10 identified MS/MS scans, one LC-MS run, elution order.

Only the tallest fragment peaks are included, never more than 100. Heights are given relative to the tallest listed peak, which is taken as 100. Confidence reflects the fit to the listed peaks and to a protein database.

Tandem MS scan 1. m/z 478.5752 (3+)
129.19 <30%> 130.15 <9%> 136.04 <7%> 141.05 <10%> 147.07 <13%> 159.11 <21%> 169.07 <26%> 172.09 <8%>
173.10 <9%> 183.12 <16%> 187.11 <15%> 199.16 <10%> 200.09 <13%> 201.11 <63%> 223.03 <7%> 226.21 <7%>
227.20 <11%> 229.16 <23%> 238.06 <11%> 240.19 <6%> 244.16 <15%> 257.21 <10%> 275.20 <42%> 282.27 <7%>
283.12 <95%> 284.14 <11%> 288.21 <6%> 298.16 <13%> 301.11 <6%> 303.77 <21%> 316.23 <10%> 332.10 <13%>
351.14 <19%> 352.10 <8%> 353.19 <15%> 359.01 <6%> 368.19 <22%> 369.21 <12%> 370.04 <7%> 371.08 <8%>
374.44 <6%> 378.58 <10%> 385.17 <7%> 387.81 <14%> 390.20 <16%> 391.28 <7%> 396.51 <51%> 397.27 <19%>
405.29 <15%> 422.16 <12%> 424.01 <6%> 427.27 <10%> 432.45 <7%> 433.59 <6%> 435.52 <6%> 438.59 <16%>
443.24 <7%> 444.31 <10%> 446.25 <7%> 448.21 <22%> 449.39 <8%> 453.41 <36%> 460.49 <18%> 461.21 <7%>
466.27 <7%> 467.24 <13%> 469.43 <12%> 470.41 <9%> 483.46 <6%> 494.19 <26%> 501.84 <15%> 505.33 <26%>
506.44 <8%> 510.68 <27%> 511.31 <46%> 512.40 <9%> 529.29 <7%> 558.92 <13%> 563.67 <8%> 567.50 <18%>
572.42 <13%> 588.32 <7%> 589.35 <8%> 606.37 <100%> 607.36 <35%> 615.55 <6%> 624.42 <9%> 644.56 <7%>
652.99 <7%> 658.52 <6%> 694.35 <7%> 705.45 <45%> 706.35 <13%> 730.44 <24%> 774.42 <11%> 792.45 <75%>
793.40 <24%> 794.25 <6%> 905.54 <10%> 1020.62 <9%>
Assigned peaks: {"147.07": "y1 +K", "275.20": "y2 +K", "390.20": "y3 +D", "505.33": "y4 +D", "606.37": "y5 +T", "303.77": "y5++", "705.45": "y6 +V", "353.19": "y6++", "792.45": "y7 +S", "396.51": "y7++", "905.54": "y8 +L", "453.41": "y8++", "1020.62": "y9 +D", "567.50": "y10++ +L", "624.42": "y11++ +N", "652.99": "y12++ +G", "187.11": "b2 +EG", "301.11": "b3 +N", "529.29": "b5 +LD", "129.19": "y1-H2O", "257.21": "y2-H2O", "588.32": "y5-H2O", "589.35": "y5-NH3", "169.07": "b2-H2O", "283.12": "b3-H2O", "159.11": "a2", "506.44": "y4 iso1", "607.36": "y5 iso1", "706.35": "y6 iso1", "793.40": "y7 iso1"}
Assignment: EGNLDLSVTDDKK
Certainty: very strong
Error: -0.5 ppm
Source protein: Uncharacterized protein (Ccel_1920, B8I3C5)
Taxon: Ruminiclostridium cellulolyticum

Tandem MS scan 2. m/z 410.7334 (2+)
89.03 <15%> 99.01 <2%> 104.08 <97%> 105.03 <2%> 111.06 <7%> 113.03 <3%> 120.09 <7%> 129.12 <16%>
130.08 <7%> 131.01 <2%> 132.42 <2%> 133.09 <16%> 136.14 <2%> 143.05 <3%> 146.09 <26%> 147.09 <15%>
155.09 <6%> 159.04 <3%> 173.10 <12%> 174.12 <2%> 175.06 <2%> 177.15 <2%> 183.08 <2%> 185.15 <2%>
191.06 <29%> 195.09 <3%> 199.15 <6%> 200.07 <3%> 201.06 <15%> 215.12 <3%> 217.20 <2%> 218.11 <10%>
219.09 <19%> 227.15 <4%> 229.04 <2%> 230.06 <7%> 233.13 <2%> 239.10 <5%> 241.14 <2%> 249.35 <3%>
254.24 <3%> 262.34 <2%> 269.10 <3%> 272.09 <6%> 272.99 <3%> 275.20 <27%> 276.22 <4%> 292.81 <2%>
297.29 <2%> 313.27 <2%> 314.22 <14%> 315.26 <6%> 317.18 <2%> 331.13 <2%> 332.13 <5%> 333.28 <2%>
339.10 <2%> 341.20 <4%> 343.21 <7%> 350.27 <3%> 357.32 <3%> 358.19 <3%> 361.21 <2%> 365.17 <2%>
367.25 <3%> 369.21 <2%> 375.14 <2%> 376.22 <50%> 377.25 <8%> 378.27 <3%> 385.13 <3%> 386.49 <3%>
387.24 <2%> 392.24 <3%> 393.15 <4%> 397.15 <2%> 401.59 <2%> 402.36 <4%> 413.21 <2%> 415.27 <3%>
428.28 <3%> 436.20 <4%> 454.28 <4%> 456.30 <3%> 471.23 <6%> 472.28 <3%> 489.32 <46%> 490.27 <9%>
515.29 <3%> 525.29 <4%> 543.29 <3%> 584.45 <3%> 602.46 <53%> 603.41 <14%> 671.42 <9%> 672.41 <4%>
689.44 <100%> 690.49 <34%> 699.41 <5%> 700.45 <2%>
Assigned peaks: {"147.09": "y1 +K", "218.11": "y2 +A", "275.20": "y3 +G", "376.22": "y4 +T", "489.32": "y5 +L", "602.46": "y6 +L", "689.44": "y7 +S", "219.09": "b2 +MS", "332.13": "b3 +L", "129.12": "y1-H2O", "358.19": "y4-H2O", "671.42": "y7-H2O", "201.06": "b2-H2O", "314.22": "b3-H2O", "191.06": "a2", "377.25": "y4 iso1", "490.27": "y5 iso1", "690.49": "y7 iso1"}
Assignment: MSLLTGAK
Certainty: very strong
Error: -0.2 ppm
Source protein: DNA gyrase/topoisomerase IV subunit A (Ccel_1399, B8I1F5)
Taxon: Ruminiclostridium cellulolyticum

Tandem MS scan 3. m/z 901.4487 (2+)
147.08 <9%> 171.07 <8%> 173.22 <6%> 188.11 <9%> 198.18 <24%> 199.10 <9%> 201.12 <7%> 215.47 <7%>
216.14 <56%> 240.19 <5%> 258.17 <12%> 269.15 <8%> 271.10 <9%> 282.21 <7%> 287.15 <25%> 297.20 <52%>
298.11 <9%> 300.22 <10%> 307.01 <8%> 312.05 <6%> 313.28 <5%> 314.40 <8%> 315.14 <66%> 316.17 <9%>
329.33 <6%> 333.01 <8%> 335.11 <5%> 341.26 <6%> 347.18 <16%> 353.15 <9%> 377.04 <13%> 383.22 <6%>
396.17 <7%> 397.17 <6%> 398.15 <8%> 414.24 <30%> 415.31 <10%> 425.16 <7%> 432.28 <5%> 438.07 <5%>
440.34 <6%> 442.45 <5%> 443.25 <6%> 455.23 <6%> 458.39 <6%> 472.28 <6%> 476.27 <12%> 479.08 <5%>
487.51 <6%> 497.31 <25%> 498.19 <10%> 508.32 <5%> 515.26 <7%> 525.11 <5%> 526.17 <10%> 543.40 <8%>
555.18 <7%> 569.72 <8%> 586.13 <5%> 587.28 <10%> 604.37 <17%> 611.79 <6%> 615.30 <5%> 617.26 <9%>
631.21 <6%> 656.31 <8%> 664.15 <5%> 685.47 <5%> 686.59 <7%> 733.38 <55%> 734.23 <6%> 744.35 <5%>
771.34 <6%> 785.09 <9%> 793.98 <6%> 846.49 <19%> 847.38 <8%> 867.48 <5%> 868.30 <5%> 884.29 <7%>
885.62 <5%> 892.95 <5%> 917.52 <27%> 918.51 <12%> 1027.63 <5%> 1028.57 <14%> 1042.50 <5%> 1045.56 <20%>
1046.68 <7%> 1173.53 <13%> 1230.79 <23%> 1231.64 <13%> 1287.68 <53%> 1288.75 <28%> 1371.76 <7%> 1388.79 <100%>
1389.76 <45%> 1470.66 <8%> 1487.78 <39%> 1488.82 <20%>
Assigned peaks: {"147.08": "y1 +K", "347.18": "y3 +AE", "476.27": "y4 +E", "604.37": "y5 +Q", "733.38": "y6 +E", "846.49": "y7 +I", "917.52": "y8 +A", "1045.56": "y9 +Q", "1173.53": "y10 +Q", "1230.79": "y11 +G", "1287.68": "y12 +G", "1388.79": "y13 +T", "1487.78": "y14 +V", "793.98": "y15++ +V", "216.14": "b2 +NT", "315.14": "b3 +V", "414.24": "b4 +V", "515.26": "b5 +T", "885.62": "b9", "258.17": "y2-H2O", "1027.63": "y9-H2O", "1028.57": "y9-NH3", "1371.76": "y13-NH3", "1470.66": "y14-NH3", "785.09": "y15-H2O++", "198.18": "b2-H2O", "297.20": "b3-H2O", "396.17": "b4-H2O", "497.31": "b5-H2O", "867.48": "b9-H2O", "188.11": "a2", "287.15": "a3", "587.28": "y5-NH3 or y10++", "415.31": "b4 iso1", "498.19": "b5-H2O iso1", "734.23": "y6 iso1", "847.38": "y7 iso1", "918.51": "y8 iso1", "1046.68": "y9 iso1", "1231.64": "y11 iso1", "1288.75": "y12 iso1", "1389.76": "y13 iso1", "1488.82": "y14 iso1"}
Assignment: NTVVTGGQQAIEQEAEK
Certainty: very strong
Error: -1.4 ppm
Source protein: Uncharacterized protein (Ccel_1935, B8I3E0)
Taxon: Ruminiclostridium cellulolyticum

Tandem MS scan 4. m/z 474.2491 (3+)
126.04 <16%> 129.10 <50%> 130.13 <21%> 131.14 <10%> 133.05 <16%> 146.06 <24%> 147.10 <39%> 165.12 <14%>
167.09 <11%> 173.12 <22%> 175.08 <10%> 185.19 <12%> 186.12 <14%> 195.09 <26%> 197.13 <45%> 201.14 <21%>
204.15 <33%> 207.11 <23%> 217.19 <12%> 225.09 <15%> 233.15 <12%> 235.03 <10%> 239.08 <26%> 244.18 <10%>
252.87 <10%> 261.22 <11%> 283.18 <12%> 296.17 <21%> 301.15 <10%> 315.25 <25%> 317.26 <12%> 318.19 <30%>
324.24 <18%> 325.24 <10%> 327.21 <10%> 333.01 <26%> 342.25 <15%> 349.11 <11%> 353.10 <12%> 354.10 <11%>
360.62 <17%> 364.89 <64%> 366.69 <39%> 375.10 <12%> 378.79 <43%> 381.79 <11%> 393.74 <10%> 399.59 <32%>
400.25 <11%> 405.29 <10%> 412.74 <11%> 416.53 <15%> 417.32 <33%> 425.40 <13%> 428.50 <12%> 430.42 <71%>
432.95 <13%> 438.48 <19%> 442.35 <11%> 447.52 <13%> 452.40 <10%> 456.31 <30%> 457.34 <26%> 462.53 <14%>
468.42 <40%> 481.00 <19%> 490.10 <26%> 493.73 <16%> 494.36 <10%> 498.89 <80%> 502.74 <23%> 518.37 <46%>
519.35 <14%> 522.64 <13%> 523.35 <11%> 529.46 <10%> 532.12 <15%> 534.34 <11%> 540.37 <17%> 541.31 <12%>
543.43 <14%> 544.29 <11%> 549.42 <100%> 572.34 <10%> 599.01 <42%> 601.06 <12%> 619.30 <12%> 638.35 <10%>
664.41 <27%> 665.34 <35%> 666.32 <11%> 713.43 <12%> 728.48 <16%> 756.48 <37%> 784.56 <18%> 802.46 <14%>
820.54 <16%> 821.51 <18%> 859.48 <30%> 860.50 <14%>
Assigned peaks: {"147.10": "y1 +K", "204.15": "y2 +G", "318.19": "y3 +N", "417.32": "y4 +V", "518.37": "y5 +T", "665.34": "y6 +F", "802.46": "y7 +H", "859.48": "y8 +G", "430.42": "y8++", "498.89": "y9++ +H", "549.42": "y10++ +T", "366.69": "y10+++", "599.01": "y11++ +V", "399.59": "y11+++", "225.09": "b2 +[Gln->pyro-Glu]-QL", "324.24": "b3 +V", "619.30": "b6 +THG", "756.48": "b7 +H", "378.79": "b7++", "452.40": "b8++ +F", "502.74": "b9++ +T", "129.10": "y1-H2O", "186.12": "y2-H2O", "207.11": "b2-H2O", "197.13": "a2", "468.42": "p-H2O+++", "519.35": "y5 iso1", "666.32": "y6 iso1", "860.50": "y8 iso1"}
Assignment: [Gln->pyro-Glu]-QLVTHGHFTVNGK
Certainty: very strong
Error: -0.3 ppm
Source protein: Small ribosomal subunit protein uS4 (rpsD, B8I807)
Taxon: Ruminiclostridium cellulolyticum

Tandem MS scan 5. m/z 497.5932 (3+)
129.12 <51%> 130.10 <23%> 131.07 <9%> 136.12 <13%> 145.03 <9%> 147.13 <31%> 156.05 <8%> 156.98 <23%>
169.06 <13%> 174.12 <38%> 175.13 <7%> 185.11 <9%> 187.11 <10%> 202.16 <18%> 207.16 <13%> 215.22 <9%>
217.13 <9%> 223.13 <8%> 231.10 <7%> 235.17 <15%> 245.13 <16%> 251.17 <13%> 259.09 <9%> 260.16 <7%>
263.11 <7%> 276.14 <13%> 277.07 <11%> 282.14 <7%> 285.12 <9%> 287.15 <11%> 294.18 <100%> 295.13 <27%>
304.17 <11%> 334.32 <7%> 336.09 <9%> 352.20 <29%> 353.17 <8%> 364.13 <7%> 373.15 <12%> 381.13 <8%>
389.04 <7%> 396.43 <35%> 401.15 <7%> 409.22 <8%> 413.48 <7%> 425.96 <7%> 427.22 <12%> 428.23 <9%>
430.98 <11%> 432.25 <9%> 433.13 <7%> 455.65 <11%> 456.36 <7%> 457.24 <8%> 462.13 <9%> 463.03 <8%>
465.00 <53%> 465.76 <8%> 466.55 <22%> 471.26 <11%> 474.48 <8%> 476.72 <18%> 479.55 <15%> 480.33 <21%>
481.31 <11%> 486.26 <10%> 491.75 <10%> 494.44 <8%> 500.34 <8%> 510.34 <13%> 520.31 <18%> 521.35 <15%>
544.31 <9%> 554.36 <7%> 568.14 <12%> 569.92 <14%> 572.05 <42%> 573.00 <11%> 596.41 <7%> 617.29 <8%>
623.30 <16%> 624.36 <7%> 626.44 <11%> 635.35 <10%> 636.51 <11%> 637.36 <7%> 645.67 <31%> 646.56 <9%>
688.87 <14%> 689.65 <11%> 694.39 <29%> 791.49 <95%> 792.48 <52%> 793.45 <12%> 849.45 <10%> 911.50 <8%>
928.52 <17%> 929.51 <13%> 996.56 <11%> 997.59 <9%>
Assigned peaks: {"147.13": "y1 +K", "294.18": "y2 +F", "409.22": "y3 +D", "510.34": "y4 +T", "623.30": "y5 +I", "694.39": "y6 +A", "791.49": "y7 +P", "396.43": "y7++", "928.52": "y8 +H", "465.00": "y8++", "572.05": "y10++ +TI", "645.67": "y11++ +F", "688.87": "y12++ +S", "202.16": "b2 +NS", "129.12": "y1-H2O", "185.11": "b2-NH3", "432.25": "b4-H2O", "174.12": "a2", "624.36": "y5 iso1", "792.48": "y7 iso1"}
Assignment: NSFTIHPAITDFK
Certainty: very strong
Error: +0.8 ppm
Source protein: cellulase (Ccel_1235, B8I0L6)
Taxon: Ruminiclostridium cellulolyticum

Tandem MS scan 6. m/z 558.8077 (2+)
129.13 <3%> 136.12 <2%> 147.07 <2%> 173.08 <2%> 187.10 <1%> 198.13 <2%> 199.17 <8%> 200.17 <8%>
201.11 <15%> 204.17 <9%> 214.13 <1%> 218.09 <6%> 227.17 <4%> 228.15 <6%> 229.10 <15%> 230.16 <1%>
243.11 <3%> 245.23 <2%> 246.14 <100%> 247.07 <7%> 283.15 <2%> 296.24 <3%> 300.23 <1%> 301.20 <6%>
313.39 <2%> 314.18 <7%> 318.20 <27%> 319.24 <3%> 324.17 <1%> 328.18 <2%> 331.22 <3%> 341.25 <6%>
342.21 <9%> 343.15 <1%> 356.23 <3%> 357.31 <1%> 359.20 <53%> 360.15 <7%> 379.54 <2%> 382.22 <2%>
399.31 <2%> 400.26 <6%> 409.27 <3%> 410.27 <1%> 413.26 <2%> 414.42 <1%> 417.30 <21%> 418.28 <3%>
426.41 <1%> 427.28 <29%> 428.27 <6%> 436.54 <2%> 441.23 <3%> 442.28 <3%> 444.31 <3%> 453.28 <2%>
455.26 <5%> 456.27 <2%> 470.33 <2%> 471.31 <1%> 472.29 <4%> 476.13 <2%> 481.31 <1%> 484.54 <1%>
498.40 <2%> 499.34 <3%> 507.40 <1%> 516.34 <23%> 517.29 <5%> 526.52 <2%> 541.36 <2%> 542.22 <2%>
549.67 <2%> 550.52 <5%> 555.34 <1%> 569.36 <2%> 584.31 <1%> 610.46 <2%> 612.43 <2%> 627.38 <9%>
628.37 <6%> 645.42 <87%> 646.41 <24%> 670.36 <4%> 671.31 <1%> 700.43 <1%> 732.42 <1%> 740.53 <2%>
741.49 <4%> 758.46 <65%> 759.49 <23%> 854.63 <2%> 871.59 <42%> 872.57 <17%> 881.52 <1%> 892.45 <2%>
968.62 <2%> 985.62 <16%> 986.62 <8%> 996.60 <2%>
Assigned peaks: {"204.17": "y2 +GK", "318.20": "y3 +N", "417.30": "y4 +V", "516.34": "y5 +V", "645.42": "y6 +E", "758.46": "y7 +I", "871.59": "y8 +L", "985.62": "y9 +N", "246.14": "b2 +MN", "359.20": "b3 +L", "472.29": "b4 +I", "129.13": "y1-H2O", "301.20": "y3-NH3", "400.26": "y4-NH3", "499.34": "y5-NH3", "627.38": "y6-H2O", "741.49": "y7-NH3", "427.28": "y8-H2O++", "968.62": "y9-NH3", "228.15": "b2-H2O", "229.10": "b2-NH3", "341.25": "b3-H2O", "342.21": "b3-NH3", "455.26": "b4-NH3", "218.09": "a2", "331.22": "a3", "444.31": "a4", "360.15": "b3 iso1", "418.28": "y4 iso1", "456.27": "b4-NH3 iso1", "517.29": "y5 iso1", "646.41": "y6 iso1", "759.49": "y7 iso1", "872.57": "y8 iso1", "986.62": "y9 iso1"}
Assignment: MNLIEVVNGK
Certainty: very strong
Error: -0.0 ppm
Source protein: Shikimate dehydrogenase (NADP(+)) (aroE, B8I7B9)
Taxon: Ruminiclostridium cellulolyticum

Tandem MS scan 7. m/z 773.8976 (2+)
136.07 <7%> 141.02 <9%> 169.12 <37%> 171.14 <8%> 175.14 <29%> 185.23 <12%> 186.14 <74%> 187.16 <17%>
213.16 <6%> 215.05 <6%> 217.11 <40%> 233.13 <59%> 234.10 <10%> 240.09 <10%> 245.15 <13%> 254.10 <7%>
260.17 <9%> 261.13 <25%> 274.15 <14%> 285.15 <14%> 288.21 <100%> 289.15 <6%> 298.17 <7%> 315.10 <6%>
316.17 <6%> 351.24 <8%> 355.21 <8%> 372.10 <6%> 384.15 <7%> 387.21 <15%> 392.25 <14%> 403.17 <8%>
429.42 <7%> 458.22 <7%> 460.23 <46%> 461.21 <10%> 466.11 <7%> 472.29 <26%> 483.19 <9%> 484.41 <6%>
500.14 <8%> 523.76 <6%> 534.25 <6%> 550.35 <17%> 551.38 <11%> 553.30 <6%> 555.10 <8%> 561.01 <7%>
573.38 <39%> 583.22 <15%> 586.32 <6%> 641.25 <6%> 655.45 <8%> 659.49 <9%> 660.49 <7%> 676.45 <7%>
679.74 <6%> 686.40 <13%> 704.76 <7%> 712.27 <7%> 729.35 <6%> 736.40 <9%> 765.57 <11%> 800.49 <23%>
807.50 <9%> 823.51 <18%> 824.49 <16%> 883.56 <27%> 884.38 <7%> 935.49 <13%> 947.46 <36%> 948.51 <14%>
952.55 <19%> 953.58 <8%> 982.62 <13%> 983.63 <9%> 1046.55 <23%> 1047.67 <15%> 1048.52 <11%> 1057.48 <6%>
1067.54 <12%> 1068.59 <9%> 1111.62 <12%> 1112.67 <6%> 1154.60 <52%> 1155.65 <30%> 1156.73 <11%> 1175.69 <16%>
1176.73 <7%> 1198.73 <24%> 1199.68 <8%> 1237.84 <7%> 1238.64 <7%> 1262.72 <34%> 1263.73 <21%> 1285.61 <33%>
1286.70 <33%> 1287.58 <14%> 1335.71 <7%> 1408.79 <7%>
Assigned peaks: {"175.14": "y1 +R", "288.21": "y2 +I", "403.17": "y3 +D", "460.23": "y4 +G", "573.38": "y5 +I", "686.40": "y6 +I", "800.49": "y7 +N", "947.46": "y8 +M[Oxidation]", "1046.55": "y9 +V", "523.76": "y9++", "1175.69": "y10 +E", "1262.72": "y11 +S", "186.14": "b2 +AN", "285.15": "b3 +V", "372.10": "b4 +S", "169.12": "b2-NH3", "355.21": "b4-NH3", "483.19": "b5-H2O", "583.22": "b6-NH3", "729.35": "b7-H2O", "461.21": "y4 iso1", "948.51": "y8 iso1", "1047.67": "y9 iso1", "1176.73": "y10 iso1", "1263.73": "y11 iso1"}
Assignment: ANVSEVM[Oxidation]NIIGDIR
Certainty: very strong
Error: -0.9 ppm
Source protein: Ribose-phosphate pyrophosphokinase (prs, B8I058)
Taxon: Ruminiclostridium cellulolyticum

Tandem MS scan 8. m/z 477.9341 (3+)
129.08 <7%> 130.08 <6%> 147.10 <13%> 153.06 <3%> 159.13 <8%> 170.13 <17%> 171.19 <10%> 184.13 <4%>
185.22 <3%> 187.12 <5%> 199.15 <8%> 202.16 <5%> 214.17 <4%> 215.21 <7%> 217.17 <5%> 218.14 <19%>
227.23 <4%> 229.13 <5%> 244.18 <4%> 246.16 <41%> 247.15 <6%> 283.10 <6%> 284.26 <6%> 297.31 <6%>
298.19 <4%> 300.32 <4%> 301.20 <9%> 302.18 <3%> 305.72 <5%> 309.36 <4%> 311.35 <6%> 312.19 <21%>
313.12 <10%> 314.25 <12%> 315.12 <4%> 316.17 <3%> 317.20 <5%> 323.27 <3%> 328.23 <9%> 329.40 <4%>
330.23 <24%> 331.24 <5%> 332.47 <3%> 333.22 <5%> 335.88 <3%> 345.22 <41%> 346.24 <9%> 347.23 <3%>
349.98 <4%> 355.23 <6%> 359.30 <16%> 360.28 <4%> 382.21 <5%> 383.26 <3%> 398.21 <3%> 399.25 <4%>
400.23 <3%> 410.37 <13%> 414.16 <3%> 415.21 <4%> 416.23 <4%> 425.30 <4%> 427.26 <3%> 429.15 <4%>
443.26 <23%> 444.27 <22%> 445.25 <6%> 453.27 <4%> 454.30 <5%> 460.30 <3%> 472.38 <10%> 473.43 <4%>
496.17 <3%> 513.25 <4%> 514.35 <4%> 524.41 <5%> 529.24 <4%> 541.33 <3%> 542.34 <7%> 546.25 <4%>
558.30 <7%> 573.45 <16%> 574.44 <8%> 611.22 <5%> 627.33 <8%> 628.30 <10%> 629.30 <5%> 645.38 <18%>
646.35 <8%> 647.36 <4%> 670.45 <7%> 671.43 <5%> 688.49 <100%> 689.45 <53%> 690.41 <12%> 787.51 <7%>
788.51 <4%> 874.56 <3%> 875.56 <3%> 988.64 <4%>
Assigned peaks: {"147.10": "y1 +K", "359.30": "y3 +LV", "472.38": "y4 +L", "573.45": "y5 +T", "688.49": "y6 +D", "787.51": "y7 +V", "874.56": "y8 +S", "988.64": "y9 +N", "345.22": "b3 +NMV", "558.30": "b5 +VN", "645.38": "b6 +S", "328.23": "b3-NH3", "427.26": "b4-NH3", "541.33": "b5-NH3", "628.30": "b6-NH3", "314.25": "b6-H2O++", "218.14": "a2", "317.20": "a3", "246.16": "b2 or y2", "360.28": "y3 iso1", "473.43": "y4 iso1", "574.44": "y5 iso1", "629.30": "b6-NH3 iso1", "646.35": "b6 iso1", "689.45": "y6 iso1", "788.51": "y7 iso1"}
Assignment: NMVVNSVDTLLVK
Certainty: very strong
Error: +0.1 ppm
Source protein: Aldehyde-alcohol dehydrogenase (Ccel_3198, B8I0G2)
Taxon: Ruminiclostridium cellulolyticum

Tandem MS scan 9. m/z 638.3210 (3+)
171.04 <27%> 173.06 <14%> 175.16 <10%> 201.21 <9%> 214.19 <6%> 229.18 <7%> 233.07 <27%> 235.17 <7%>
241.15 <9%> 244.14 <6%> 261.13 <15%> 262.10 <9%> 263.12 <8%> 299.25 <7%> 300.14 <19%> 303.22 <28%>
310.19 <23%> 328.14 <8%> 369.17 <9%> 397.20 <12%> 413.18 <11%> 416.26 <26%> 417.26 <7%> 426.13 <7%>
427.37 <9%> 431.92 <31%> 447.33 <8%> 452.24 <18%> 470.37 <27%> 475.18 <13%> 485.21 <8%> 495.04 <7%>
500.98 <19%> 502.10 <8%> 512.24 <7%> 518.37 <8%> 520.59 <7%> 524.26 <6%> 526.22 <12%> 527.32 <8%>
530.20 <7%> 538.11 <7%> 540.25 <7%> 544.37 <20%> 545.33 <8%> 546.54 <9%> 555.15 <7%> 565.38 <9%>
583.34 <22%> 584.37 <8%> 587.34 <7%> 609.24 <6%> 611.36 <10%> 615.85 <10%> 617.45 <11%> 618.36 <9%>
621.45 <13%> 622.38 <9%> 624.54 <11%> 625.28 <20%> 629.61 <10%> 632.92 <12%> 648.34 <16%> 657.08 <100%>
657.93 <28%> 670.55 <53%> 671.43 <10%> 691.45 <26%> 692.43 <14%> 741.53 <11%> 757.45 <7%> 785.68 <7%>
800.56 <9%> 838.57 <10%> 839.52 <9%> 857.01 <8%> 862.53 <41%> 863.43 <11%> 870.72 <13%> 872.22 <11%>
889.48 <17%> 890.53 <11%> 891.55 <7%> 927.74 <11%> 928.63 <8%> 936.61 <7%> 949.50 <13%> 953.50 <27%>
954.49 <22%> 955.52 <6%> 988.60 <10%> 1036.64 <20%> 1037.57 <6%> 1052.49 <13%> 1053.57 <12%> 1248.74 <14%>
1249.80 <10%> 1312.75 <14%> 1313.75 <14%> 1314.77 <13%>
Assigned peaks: {"175.16": "y1 +R", "303.22": "y3 +GA", "416.26": "y4 +I", "544.37": "y5 +Q", "691.45": "y6 +F", "838.57": "y7 +M[Oxidation]", "953.50": "y8 +D", "1052.49": "y9 +V", "1312.75": "y11 +PY", "657.08": "y11++", "872.22": "y15++", "300.14": "b3 +AVE", "229.18": "y2-NH3", "583.34": "b6-H2O", "417.26": "y4 iso1", "545.33": "y5 iso1", "584.37": "b6-H2O iso1", "692.43": "y6 iso1", "1313.75": "y11 iso1"}
Assignment: AVETSIPYVDM[Oxidation]FQIGAR
Certainty: very strong
Error: +0.6 ppm
Source protein: Phospho-2-dehydro-3-deoxyheptonate aldolase (Ccel_2880, B8I874)
Taxon: Ruminiclostridium cellulolyticum

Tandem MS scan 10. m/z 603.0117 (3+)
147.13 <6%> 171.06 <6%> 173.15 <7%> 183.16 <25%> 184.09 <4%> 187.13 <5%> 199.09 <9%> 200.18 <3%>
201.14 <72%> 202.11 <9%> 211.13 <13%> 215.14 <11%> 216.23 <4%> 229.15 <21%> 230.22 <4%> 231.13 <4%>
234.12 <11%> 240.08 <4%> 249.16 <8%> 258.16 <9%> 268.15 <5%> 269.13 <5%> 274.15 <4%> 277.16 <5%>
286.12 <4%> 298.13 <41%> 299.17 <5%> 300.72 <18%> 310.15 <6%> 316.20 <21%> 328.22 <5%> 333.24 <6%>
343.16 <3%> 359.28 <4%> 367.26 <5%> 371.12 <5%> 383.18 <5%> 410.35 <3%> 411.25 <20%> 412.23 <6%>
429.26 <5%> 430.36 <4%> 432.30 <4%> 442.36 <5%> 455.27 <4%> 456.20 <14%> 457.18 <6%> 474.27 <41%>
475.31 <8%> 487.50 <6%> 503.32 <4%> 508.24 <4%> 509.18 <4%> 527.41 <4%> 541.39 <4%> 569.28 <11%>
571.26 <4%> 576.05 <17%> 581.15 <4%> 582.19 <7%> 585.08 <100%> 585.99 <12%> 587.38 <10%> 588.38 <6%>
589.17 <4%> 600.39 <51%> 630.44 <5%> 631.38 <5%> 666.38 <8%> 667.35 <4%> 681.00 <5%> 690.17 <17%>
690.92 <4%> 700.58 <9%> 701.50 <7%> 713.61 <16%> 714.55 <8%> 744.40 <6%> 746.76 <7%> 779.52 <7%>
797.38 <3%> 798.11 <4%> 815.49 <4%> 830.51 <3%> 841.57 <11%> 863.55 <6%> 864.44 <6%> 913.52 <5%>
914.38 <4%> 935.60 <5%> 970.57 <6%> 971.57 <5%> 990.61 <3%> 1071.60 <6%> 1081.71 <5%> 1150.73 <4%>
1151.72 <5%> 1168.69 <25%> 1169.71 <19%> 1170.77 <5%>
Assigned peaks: {"147.13": "y1 +K", "234.12": "y2 +S", "333.24": "y3 +V", "432.30": "y4 +V", "503.32": "y5 +A", "600.39": "y6 +P", "300.72": "y6++", "713.61": "y7 +L", "841.57": "y8 +Q", "970.57": "y9 +E", "1071.60": "y10 +T", "1168.69": "y11 +P", "585.08": "y11++", "690.17": "y13++ +PI", "229.15": "b2 +DI", "316.20": "b3 +S", "429.26": "b4 +I", "215.14": "b4++", "576.05": "y11-H2O++", "211.13": "b2-H2O", "298.13": "b3-H2O", "411.25": "b4-H2O", "201.14": "a2", "412.23": "b4-H2O iso1", "714.55": "y7 iso1", "971.57": "y9 iso1", "1169.71": "y11 iso1"}
Assignment: DISIPIPTEQLPAVVSK
Certainty: very strong
Error: -0.3 ppm
Source protein: Transcriptional regulator, MerR family (Ccel_0592, B8I749)
Taxon: Ruminiclostridium cellulolyticum

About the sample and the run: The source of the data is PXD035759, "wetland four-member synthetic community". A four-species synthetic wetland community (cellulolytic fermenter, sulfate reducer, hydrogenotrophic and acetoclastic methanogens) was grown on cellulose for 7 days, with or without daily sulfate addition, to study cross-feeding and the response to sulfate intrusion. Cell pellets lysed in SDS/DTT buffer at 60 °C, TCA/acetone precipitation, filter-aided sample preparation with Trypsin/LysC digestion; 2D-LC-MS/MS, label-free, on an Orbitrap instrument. Experimental condition: organism: Ruminiclostridium cellulolyticum + Desulfovibrio vulgaris + Methanospirillum hungatei + Methanosaeta concilii; strain: H10 + Hildenborough + JF-1 + GP6; material: cells (quad-culture cell pellet); medium: modified VM medium with 10 g/L cellulose. Enzyme: trypsin. The mass spectrometer used was LTQ Orbitrap Elite, with HCD as the fragmentation method. Expect fragment mass errors of up to 0.5 m/z.